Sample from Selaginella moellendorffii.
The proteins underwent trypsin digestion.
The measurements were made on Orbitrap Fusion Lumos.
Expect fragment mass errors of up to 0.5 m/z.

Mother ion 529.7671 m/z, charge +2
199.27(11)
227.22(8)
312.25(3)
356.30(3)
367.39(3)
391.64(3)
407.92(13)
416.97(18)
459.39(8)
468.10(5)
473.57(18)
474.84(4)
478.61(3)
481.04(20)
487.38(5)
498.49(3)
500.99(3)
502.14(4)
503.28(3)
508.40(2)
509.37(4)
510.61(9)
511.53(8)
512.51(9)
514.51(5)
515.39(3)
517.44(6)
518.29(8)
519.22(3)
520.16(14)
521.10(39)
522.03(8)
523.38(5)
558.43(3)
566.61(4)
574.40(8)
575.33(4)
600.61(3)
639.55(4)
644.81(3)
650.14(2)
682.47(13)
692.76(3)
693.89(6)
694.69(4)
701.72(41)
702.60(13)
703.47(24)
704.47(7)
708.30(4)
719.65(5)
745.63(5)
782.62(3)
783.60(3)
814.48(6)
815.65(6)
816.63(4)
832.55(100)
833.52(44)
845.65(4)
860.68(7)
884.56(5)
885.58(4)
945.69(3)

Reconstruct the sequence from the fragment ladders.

Neutral mass 1057.520 Da (precursor m/z 529.7671, 2+).

Here is the y series, read from the C-terminus and starting from water plus a proton (19.018):
y2 312.25: +293.23 = tentatively H + R, order unknown
y3 459.39: +147.14 = F
y4 574.40: +115.01 = D
y5 703.47: +129.07 = E
y6 832.55: +129.08 = E
From: last y ion; to: whole peptide (MH+); difference: 225.98 = tentatively E + P, or L/I + L/I, order unknown

The b-ion series, read from the N-terminus, with a start of 1.007 (one proton):
b2 227.22: +226.21 = tentatively E + P, or L/I + L/I, order unknown
b3 356.30: +129.08 = E
b 884.56: +528.26 = a gap that this step does not resolve
The whole peptide (MH+ - H2O) lies 155.96 above the last b ion, matching R

The complement of y 312.25 lies 137.28 from b 884.56: H

What the steps support is (226.21 Da)EEDFHR; they leave the rest open.

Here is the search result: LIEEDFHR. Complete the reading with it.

226.21: LI, 226.168 by calculation
Calculated mass 1057.519 Da; observed 1057.520 Da.

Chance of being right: 99%
Annotated peaks: 312.25 = y2, 459.39 = y3, 574.40 = y4, 703.47 = y5, 832.55 = y6, 416.97 = y6++, 473.57 = y7++, 227.22 = b2, 356.30 = b3, 884.56 = b7, 814.48 = y6-H2O, 407.92 = y6-H2O++, 199.27 = a2, 521.10 = precursor-H2O++, 575.33 = y4 isotope, 704.47 = y5 isotope, 833.52 = y6 isotope, 885.58 = b7 isotope